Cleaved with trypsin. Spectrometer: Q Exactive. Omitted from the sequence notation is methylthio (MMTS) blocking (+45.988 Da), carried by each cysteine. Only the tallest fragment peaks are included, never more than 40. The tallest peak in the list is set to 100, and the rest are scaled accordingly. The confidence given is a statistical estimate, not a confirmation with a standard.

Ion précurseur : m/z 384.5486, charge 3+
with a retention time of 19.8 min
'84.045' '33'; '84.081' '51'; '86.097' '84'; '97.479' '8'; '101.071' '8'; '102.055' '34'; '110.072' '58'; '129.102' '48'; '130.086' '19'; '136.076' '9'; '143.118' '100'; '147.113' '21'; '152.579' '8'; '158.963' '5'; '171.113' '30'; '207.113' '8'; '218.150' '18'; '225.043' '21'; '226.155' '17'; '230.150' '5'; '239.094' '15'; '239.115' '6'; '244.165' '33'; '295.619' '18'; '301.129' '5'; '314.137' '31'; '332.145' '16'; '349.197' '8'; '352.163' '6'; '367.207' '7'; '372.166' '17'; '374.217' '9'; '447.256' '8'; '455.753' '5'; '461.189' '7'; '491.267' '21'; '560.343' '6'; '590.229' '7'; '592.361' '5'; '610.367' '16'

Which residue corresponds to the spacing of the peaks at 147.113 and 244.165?
The difference is 97.052, which corresponds to proline (P), residue mass 97.053.

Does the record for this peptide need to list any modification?
None.

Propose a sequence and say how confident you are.
GLAYHHTKPK [99%]

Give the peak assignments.
- y_1, 147.113
- y_2, 244.165
- y_5, 610.367
- y_6^2, 374.217
- y_7^2, 455.753
- y_8^2, 491.267
- b_2, 171.113
- y_1-H2O, 129.102
- y_1-NH3, 130.086
- y_2-H2O, 226.155
- y_5-H2O, 592.361
- a_2, 143.118
- TK internal, 230.150
- HT internal, 239.115
- YH internal, 301.129
- HTK-H2O internal, 349.197
- HTK internal, 367.207
- AYH internal, 372.166
- immonium K-NH3, 84.081
- immonium L/I, 86.097
- immonium H, 110.072
- immonium Y, 136.076
Probably co-isolated: HGHEELTQAK, 3+, precursor 383.86. Ions: y_2 218.150, b_3 332.145, y_4 447.256, b_4 461.189, y_5 560.343, b_5 590.229